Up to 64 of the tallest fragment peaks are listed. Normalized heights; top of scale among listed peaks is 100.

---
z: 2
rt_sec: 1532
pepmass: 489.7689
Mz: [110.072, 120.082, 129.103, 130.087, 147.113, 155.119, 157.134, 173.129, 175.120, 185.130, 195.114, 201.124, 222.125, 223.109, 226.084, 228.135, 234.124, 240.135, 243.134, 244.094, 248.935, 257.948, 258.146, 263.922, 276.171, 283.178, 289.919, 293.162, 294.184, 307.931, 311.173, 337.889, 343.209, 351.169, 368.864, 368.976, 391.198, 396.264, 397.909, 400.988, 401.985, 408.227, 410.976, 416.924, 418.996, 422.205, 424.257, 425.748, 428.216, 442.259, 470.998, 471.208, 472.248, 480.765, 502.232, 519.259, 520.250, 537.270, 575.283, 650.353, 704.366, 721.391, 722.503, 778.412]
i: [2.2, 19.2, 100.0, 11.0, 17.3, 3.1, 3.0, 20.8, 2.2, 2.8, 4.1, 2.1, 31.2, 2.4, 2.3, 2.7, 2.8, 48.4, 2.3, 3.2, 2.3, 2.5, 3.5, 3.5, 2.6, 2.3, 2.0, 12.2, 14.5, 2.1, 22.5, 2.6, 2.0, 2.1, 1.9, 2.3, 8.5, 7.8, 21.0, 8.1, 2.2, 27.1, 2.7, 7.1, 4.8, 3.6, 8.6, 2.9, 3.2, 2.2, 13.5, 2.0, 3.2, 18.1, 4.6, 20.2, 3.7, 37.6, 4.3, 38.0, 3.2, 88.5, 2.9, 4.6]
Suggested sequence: EKALENFK (confidence 99%)
Formula: C44H71N11O14
Calculated monoisotopic mass: 977.5182 Da
Source protein: Probable ATP-dependent RNA helicase DDX43 (DDX43, Q9NXZ2)
Protein's organism: Homo sapiens
Measured neutral mass: 977.523 Da
Order taken from the database: E1-K2
Explained peaks: {"imm(F)": 120.08, "y1-H2O": 129.10, "y1-NH3": 130.09, "y1": 147.11, "int. AL-CO": 157.13, "int. AL": 185.13, "int. EN-H2O": 226.08, "b2-H2O": 240.14, "int. LE": 243.13, "int. EN": 244.09, "b2": 258.15, "y2-H2O": 276.17, "y2": 294.18, "b3-H2O": 311.17, "y3-NH3": 391.20, "y3": 408.23, "b4-H2O": 424.26, "int. ALEN": 428.22, "parent-H2O(2+)": 480.77, "y4-H2O": 519.26, "y4-NH3": 520.25, "y4": 537.27, "y5": 650.35, "y6-NH3": 704.37, "y6": 721.39}

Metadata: The sample material stems from Homo sapiens. Proteins were cut into peptides with trypsin. Which fragmentation method? HCD.